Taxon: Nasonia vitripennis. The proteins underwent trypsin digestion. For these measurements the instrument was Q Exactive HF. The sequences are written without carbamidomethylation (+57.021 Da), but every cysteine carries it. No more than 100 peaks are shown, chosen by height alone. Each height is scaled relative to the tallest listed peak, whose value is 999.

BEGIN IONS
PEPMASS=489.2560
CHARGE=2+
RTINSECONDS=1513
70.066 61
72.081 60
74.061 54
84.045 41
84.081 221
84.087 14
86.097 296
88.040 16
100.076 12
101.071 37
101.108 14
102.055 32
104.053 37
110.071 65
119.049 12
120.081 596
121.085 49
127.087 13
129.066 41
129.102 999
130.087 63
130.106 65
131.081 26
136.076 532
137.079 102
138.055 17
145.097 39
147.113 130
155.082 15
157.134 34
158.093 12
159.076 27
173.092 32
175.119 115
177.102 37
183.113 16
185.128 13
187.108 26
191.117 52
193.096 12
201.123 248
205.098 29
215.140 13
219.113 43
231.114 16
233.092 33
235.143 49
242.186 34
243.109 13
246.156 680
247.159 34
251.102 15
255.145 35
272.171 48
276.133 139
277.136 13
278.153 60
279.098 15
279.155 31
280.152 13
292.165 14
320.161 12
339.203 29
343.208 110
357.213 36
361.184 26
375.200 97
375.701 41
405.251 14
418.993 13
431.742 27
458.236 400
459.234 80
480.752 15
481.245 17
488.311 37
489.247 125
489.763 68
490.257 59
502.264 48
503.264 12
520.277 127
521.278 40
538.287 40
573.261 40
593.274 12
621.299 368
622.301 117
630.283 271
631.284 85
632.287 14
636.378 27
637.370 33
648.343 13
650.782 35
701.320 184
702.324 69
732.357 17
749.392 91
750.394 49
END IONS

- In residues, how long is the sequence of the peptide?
  8 residues.

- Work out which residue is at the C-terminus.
  Arginine, R.

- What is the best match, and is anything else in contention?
  - DLKYPDAR: 99%

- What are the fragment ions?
  175.119 (y1); 246.156 (y2); 361.184 (y3); 458.236 (y4); 621.299 (y5); 749.392 (y6); 375.200 (y6++); 431.742 (y7++); 357.213 (b3); 520.277 (b4); 732.357 (b6); 158.093 (y1-NH3); 339.203 (b3-H2O); 502.264 (b4-H2O); 88.040 (a1); 201.123 (a2); 242.186 (int(LK)); 292.165 (int(KY)); 405.251 (int(LKY)); 70.066 (Imm-P); 84.081 (Imm-K-NH3); 86.097 (Imm-L/I); 101.108 (Imm-K); 136.076 (Imm-Y); 137.079 (Imm-Y M+1); 247.159 (y2 M+1); 375.701 (y6++ M+1); 459.234 (y4 M+1); 503.264 (b4-H2O M+1); 521.278 (b4 M+1); 622.301 (y5 M+1); 750.394 (y6 M+1)

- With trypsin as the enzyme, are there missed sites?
  It contains 1, located after K3.

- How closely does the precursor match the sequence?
  Taking 489.2562 as the calculated m/z, the error equals -0.4 ppm.

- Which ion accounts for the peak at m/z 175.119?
  m/z 175.119 corresponds to y1, i.e. the last residue (R), charge 1+.